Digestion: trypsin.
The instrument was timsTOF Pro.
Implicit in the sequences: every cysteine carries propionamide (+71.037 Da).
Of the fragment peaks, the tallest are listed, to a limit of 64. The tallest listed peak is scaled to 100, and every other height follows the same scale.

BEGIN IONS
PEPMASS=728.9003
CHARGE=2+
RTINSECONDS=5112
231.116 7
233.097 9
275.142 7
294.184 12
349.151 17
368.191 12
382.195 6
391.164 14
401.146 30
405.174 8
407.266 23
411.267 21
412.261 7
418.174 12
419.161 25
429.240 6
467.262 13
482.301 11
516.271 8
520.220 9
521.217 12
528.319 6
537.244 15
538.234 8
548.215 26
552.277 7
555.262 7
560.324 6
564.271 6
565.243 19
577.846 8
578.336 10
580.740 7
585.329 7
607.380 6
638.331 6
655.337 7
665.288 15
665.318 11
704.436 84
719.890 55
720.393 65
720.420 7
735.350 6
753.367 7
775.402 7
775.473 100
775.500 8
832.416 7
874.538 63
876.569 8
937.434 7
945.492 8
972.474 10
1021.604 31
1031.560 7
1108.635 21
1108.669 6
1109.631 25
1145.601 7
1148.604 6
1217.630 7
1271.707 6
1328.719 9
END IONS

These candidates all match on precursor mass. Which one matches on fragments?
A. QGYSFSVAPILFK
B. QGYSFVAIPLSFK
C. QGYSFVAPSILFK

C, i.e. QGYSFVAPSILFK. Matched b and y ions per candidate: 9 for A, 10 for B and 13 for C.

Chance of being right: 0.99
Fragment assignments: {"y2": 294.18, "b3": 349.15, "y3": 407.27, "b4-H2O": 418.17, "b4-NH3": 419.16, "b5-H2O": 565.24, "y5": 607.38, "b6-NH3": 665.29, "y6": 704.44, "precursor-H2O++": 719.89, "precursor-NH3++": 720.39, "b7-H2O": 735.35, "b7": 753.37, "y7": 775.47, "y8": 874.54, "b9": 937.43, "y9": 1021.60, "y10": 1108.64, "y10 M+1": 1109.63, "b11-H2O": 1145.60, "y11": 1271.71, "y12": 1328.72}